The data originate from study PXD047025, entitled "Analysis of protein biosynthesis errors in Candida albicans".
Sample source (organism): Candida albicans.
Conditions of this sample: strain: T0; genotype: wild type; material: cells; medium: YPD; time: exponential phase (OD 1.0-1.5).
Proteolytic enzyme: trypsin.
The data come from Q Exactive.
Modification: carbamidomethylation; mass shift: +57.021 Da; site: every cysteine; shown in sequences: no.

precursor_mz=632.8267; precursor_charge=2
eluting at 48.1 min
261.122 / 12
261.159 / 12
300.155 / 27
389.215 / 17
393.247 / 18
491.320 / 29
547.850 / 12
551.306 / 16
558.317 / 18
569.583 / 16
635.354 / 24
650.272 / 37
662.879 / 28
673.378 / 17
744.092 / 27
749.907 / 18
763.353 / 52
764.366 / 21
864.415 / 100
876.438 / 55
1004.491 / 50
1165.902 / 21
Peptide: FLQLLNSNCR
Reliability: 90%
Theoretical neutral mass: 1263.6394 Da
Intensity explained: 36%
Cleavages seen: 4 of 9
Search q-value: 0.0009
From protein: 25S rRNA (Uracil2843-N3)-methyltransferase (CAALFM_CR01780WA, A0A1D8PS23)
Species: Candida albicans
Measured neutral mass: 1263.639 Da
Order not shown by the fragments: F1-L2, N6-R10
Annotation: y5 at 650.272, y6 at 763.353, y7 at 876.438, y8 at 1004.491, b2 at 261.159, b3 at 389.215